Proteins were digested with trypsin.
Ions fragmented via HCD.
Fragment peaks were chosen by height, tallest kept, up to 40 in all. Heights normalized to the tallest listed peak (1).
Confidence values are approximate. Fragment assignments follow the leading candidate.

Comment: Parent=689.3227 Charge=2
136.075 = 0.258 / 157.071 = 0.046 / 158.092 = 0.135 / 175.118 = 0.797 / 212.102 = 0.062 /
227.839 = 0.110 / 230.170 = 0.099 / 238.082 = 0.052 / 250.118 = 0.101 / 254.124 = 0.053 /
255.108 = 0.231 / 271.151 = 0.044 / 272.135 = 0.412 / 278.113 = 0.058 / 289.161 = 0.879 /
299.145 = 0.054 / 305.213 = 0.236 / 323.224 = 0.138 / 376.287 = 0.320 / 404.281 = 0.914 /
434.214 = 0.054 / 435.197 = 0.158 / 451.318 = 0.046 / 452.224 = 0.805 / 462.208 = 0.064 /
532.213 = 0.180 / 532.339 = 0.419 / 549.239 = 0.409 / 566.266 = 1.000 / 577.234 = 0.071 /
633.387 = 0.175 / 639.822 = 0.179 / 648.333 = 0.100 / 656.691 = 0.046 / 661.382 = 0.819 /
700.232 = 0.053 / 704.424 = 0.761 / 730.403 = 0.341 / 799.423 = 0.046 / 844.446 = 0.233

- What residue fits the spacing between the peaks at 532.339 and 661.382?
  Between the peaks lies a gap of 129.043, matching glutamate (E), for which the residue mass is 129.043.

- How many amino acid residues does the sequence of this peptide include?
  It contains 8 residues.

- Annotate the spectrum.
  175.118 -> y1, 289.161 -> y2, 452.224 -> y3, 566.266 -> y4, 404.281 -> b1, 532.339 -> b2, 661.382 -> b3, 158.092 -> y1-17, 271.151 -> y2-18, 272.135 -> y2-17, 434.214 -> y3-18, 435.197 -> y3-17, 549.239 -> y4-17, 700.232 -> y5-17, 376.287 -> a1, 633.387 -> a3, 250.118 -> internal NY-28, 278.113 -> internal NY, 136.075 -> immonium Y, 305.213 -> intact tag

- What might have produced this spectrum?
  [+304.2071]-VQEC[+47.9847]NYNR (highly likely, 90%)

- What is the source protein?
  Plakophilin-4 (PKP4, Q99569), residues 489 to 496.

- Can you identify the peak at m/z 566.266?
  m/z: 566.266 | Ion: y4 | Description: the last 4 residues (NYNR), charge 1+

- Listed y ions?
  y1, y2, y3 and y4.

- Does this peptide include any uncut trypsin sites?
  None present.